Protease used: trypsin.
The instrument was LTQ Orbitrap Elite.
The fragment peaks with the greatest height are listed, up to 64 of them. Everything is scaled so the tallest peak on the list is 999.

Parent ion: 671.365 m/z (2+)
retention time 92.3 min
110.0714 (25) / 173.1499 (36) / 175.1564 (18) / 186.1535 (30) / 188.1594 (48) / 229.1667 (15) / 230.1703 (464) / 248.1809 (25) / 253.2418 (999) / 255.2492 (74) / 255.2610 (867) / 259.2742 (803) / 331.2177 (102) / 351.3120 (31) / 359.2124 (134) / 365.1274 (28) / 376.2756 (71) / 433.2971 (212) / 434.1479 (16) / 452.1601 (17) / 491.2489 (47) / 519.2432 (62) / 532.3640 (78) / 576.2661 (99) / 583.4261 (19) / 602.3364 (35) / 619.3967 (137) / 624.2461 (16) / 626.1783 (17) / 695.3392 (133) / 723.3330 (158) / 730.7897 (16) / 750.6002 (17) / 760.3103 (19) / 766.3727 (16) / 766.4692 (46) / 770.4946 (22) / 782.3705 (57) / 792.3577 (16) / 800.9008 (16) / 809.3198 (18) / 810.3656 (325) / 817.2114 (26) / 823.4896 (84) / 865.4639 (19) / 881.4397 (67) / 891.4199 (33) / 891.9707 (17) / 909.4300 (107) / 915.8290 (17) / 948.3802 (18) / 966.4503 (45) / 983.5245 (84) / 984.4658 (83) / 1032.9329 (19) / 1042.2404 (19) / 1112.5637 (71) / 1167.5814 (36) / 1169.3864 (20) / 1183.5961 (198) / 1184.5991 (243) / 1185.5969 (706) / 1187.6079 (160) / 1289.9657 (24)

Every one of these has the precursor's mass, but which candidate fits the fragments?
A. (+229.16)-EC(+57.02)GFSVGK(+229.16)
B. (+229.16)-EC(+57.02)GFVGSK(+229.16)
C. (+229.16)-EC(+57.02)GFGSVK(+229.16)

Select A ((+229.16)-EC(+57.02)GFSVGK(+229.16)).

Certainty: 0.99
Marked peaks:
- tag ion, 230.1703
- b(5), 810.3656
- y(2), 433.2971
- b(4), 723.3330
- y(4), 619.3967
- b(1), 359.2124
- a(4), 695.3392
- b(6), 909.4300
- a(1), 331.2177
- b(3), 576.2661
- y(6), 823.4896
- y(7), 983.5245
- y(3), 532.3640
- y(1), 376.2756
- a(6), 881.4397
- b(2), 519.2432
- a(5), 782.3705
- a(2), 491.2489
- y(5), 766.4692
- b(7), 966.4503
- b(6)-H2O, 891.4199
- int C(+57.02)GF, 365.1274
- int C(+57.02)GFS, 452.1601
- b(5)-H2O, 792.3577